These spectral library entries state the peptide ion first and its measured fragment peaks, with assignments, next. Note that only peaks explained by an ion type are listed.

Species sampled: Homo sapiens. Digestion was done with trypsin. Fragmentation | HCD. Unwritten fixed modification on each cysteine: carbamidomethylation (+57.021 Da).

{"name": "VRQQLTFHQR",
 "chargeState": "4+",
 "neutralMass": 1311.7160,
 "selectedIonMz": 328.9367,
 "mzs": [101.071, 110.072, 112.087, 120.081, 157.109, 175.119, 192.621, 220.622, 221.129, 239.150, 249.124, 256.177, 257.140, 285.134, 285.167, 294.155, 303.177, 335.675, 344.680, 384.235, 401.222, 405.223, 413.224, 440.236, 456.740, 484.300, 495.267, 512.295, 587.304, 688.353],
 "intensities": [24, 42, 12, 53, 9, 35, 4, 69, 33, 56, 4, 22, 11, 22, 17, 36, 48, 5, 63, 18, 14, 29, 15, 100, 19, 5, 10, 28, 53, 33],
 "ann": ["Q immonium", "H immonium", "R-NH3 immonium", "b2-NH3 2+", "y1-H2O", "y1", "b3 2+", "y3 2+", "int. TF-CO", "b2-NH3", "int. TF", "b2", "int. FH-CO", "int. FH", "y2-H2O", "y4 2+", "y2", "y5-H2O 2+", "y5 2+", "b3", "y6 2+", "y9 3+", "int. RQQ", "y3", "y7-NH3 2+", "a4", "b4-NH3", "b4", "y4", "y5"]}
Confidence: 99%

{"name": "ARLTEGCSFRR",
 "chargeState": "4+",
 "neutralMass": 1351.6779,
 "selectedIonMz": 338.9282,
 "mzs": [102.055, 112.087, 120.081, 133.043, 175.119, 211.119, 212.637, 218.060, 221.642, 228.145, 239.648, 261.463, 277.158, 283.164, 313.234, 314.193, 341.231, 354.666, 363.180, 383.176, 391.690, 414.282, 424.267, 427.885, 442.278, 447.206, 456.211, 461.264, 506.733, 548.294],
 "intensities": [18, 9, 3, 3, 17, 54, 4, 3, 4, 46, 5, 3, 3, 14, 9, 3, 21, 9, 14, 2, 100, 4, 20, 9, 22, 61, 70, 5, 5, 22],
 "ann": ["E immonium", "R-NH3 immonium", "F immonium", "C(cam) immonium", "y1", "b2-NH3", "b4-H2O 2+", "int. GC", "b4 2+", "b2", "y3 2+", "y6 3+", "b5-H2O 2+", "y4 2+", "a3", "y2-NH3", "b3", "y5-NH3 2+", "y5 2+", "y6-NH3 2+", "y6 2+", "a4", "b4-H2O", "y10 3+", "b4", "y7-H2O 2+", "y7 2+", "y3-NH3", "y8 2+", "y4-NH3"]}
Confidence: 99%

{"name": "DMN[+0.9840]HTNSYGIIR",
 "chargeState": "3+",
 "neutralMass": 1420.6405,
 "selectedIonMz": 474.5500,
 "mzs": [110.071, 136.075, 143.117, 158.092, 171.112, 175.118, 219.079, 239.111, 247.073, 253.091, 271.175, 288.202, 354.140, 401.285, 441.279, 458.306, 468.181, 471.165, 499.159, 522.270, 579.287, 582.197, 588.293, 600.206, 621.368, 686.252, 696.234, 708.400, 714.247, 773.282, 783.268, 801.278, 822.440, 905.480, 923.488, 1021.368],
 "intensities": [6, 51, 5, 2, 2, 16, 13, 2, 2, 6, 10, 20, 2, 11, 4, 100, 3, 2, 3, 2, 2, 2, 3, 4, 17, 2, 4, 5, 7, 2, 15, 15, 3, 3, 4, 2],
 "ann": ["H immonium", "Y immonium", "int. GI-CO", "y1-NH3", "int. GI", "y1", "a2", "int. HT", "b2", "int. N[+0.9840]H", "y2-NH3", "y2", "int. N[+0.9840]HT", "y3", "y4-NH3", "y4", "int. N[+0.9840]HTN", "a4", "b4", "y9-NH3 2+", "y10-H2O 2+", "b5-H2O", "y10 2+", "b5", "y5", "a6", "b6-H2O", "y6", "b6", "a7", "b7-H2O", "b7", "y7", "y8-H2O", "y8", "b9"]}
Confidence: 99%

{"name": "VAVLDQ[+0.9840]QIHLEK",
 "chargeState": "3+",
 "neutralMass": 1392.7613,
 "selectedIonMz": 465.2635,
 "mzs": [110.072, 129.103, 130.087, 143.119, 147.113, 171.114, 185.166, 201.125, 213.161, 217.083, 223.156, 229.120, 245.079, 251.152, 258.147, 270.184, 276.157, 364.234, 373.139, 389.243, 486.221, 526.301, 562.807, 639.388, 767.445, 878.483, 896.487, 1011.520, 1124.613],
 "intensities": [4, 14, 14, 100, 18, 77, 59, 6, 10, 5, 3, 12, 14, 22, 12, 3, 15, 3, 10, 26, 11, 48, 6, 21, 6, 6, 20, 58, 18],
 "ann": ["H immonium", "y1-H2O", "y1-NH3", "a2", "y1", "b2", "int. VL-CO", "int. LD-CO", "int. VL", "int. DQ[+0.9840]-CO", "int. IH-CO", "int. LD", "int. DQ[+0.9840]", "int. IH", "y2-H2O", "b3", "y2", "int. IHL", "int. DQ[+0.9840]Q", "y3", "int. LDQ[+0.9840]Q", "y4", "y9 2+", "y5", "y6", "y7-H2O", "y7", "y8", "y9"]}
Confidence: 98%

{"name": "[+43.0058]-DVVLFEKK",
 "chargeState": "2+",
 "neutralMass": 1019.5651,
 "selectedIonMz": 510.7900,
 "mzs": [72.082, 84.045, 84.082, 86.097, 88.040, 101.108, 102.056, 120.081, 129.103, 130.087, 131.045, 147.113, 159.040, 171.149, 185.165, 199.144, 213.160, 230.113, 233.165, 240.134, 249.125, 257.197, 258.108, 258.145, 258.182, 261.160, 275.208, 277.118, 329.183, 332.706, 357.177, 360.229, 382.242, 386.241, 390.202, 404.250, 405.211, 470.266, 551.319, 646.387, 664.403, 763.469],
 "intensities": [100, 3, 21, 33, 6, 2, 2, 7, 51, 9, 9, 14, 10, 8, 8, 4, 6, 7, 7, 22, 2, 6, 49, 5, 2, 9, 26, 7, 3, 2, 14, 3, 2, 7, 5, 7, 3, 2, 19, 2, 27, 16],
 "ann": ["V immonium", "E-H2O immonium", "K-NH3 immonium", "L/I immonium", "D immonium", "K immonium", "E immonium", "F immonium", "y1-H2O", "y1-NH3", "a1", "y1", "b1", "int. VV-CO", "int. VL-CO", "int. VV", "int. VL", "a2", "int. LF-CO", "int. EK-H2O", "int. FE-CO", "y2-H2O", "b2", "int. EK", "y2-NH3", "int. LF", "y2", "int. FE", "a3", "y5 2+", "b3", "int. VLF", "y6 2+", "y3-H2O", "int. LFE", "y3", "int. FEK", "b4", "y4", "y5-H2O", "y5", "y6"]}
Confidence: 99%